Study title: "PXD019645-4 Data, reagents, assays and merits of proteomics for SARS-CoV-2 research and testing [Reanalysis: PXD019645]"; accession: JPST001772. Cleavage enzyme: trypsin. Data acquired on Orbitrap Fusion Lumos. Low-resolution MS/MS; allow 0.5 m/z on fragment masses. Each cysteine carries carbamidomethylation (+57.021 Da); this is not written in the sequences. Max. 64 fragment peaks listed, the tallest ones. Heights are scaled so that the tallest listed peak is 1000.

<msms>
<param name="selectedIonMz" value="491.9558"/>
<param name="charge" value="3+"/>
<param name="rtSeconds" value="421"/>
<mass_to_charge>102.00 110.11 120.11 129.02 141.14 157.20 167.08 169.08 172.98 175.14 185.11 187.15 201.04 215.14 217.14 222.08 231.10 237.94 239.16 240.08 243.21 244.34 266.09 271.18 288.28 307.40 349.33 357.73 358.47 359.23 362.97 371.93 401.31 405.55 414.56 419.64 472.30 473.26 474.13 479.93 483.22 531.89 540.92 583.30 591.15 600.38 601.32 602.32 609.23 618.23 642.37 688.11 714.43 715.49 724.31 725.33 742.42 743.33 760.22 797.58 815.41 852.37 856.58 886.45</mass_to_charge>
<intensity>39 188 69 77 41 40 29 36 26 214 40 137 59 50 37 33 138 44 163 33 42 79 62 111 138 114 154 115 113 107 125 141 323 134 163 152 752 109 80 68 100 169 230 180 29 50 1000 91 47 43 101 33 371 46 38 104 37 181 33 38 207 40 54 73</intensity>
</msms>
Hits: {"QKHPPATLEAIIR": "confident, 99%"}
Molecular formula: C66H112N20O18; Error: -0.5 ppm; Cleavages seen: 10 of 12; Precursor neutral mass: 1472.846 Da; Residues the ladder does not order: Q1-K2
Fragment assignments: 601.32 = y5, 472.30 = y4, 714.43 = y6, 401.31 = y3, 540.92 = y10 2+, 175.14 = y1, 815.41 = y7, 110.11 = Imm-H, 743.33 = b7-NH3, 583.30 = y5-H2O, 531.89 = y10-H2O 2+, 239.16 = b2-H2O, 371.93 = b7-H2O 2+, 288.28 = y2, 357.73 = y6 2+, 271.18 = y2-NH3, 602.32 = y5 iso1, 129.02 = b2 2+, 886.45 = y8, 715.49 = y6 iso1, 742.42 = b7-H2O